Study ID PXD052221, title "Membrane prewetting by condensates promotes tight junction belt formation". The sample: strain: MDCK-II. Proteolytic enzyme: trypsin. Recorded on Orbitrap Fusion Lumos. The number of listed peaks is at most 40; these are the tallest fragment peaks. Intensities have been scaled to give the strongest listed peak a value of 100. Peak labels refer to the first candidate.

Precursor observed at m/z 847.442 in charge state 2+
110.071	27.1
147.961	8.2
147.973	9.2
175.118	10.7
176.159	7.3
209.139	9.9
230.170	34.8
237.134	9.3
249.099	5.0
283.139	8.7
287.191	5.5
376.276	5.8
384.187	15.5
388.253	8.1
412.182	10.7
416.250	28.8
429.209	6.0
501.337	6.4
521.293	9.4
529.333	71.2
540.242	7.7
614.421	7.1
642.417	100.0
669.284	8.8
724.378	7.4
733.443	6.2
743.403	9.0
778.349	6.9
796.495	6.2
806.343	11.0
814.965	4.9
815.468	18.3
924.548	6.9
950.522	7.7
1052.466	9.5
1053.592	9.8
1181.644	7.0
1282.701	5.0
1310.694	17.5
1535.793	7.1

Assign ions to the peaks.
384.187: y(3), 1052.466: y(9), 416.250: b(1), 529.333: b(2), 642.417: b(3), 796.495: b(5), 924.548: b(6), 1053.592: b(7), 1181.644: b(8), 1310.694: b(9), 724.378: b(10)(2+), 388.253: a(1), 501.337: a(2), 614.421: a(3), 1282.701: a(9), 209.139: internal-HV-CO, 237.134: internal-HV, 283.139: internal-PGQ, 412.182: internal-PGQE, 540.242: internal-PGQEQ, 669.284: internal-PGQEQE, 110.071: H immonium, 230.170: intact tag

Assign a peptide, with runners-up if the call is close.
(+229.16)-WLIPGQEQEHVE, probability 99%

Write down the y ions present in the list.
y3 and y9.